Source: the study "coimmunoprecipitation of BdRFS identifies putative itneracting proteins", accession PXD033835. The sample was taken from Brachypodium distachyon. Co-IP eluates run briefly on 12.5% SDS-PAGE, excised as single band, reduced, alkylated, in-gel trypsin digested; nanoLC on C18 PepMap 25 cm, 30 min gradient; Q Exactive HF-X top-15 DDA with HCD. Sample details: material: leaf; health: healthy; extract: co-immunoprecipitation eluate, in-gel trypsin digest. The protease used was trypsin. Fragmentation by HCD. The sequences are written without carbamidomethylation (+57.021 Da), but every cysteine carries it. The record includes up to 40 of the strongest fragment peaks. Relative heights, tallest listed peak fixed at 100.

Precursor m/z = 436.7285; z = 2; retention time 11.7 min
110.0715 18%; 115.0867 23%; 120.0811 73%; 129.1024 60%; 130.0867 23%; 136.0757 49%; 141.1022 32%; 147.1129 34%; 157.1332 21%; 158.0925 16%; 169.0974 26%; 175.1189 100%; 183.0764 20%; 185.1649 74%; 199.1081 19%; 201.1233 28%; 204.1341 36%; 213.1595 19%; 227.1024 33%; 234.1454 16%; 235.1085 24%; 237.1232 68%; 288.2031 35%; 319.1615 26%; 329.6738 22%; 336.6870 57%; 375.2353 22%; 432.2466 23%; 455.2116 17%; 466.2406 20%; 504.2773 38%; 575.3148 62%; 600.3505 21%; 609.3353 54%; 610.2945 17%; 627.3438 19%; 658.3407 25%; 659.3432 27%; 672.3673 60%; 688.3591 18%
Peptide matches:
1) [+42.0106]-SAPAELSR (99%)
Modified residues: acetylation on the N-terminus
Bond coverage: 5 of 7
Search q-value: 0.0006
Observed mass: 871.442 Da
Assignments:
110.0715 18% (?); 115.0867 23% (?); 120.0811 73% (?); 129.1024 60% (?); 130.0867 23% (?); 136.0757 49% (?); 141.1022 32% (?); 147.1129 34% (?); 157.1332 21% (?); 158.0925 16% (y1-NH3); 169.0974 26% (?); 175.1189 100% (y1); 183.0764 20% (b2-H2O); 185.1649 74% (?); 199.1081 19% (?); 201.1233 28% (?); 204.1341 36% (?); 213.1595 19% (?); 227.1024 33% (?); 234.1454 16% (?); 235.1085 24% (?); 237.1232 68% (?); 288.2031 35% (?); 319.1615 26% (?); 329.6738 22% (?); 336.6870 57% (y6++); 375.2353 22% (y3); 432.2466 23% (?); 455.2116 17% (?); 466.2406 20% (?); 504.2773 38% (y4); 575.3148 62% (y5); 600.3505 21% (?); 609.3353 54% (?); 610.2945 17% (?); 627.3438 19% (?); 658.3407 25% (?); 659.3432 27% (?); 672.3673 60% (y6); 688.3591 18% (?)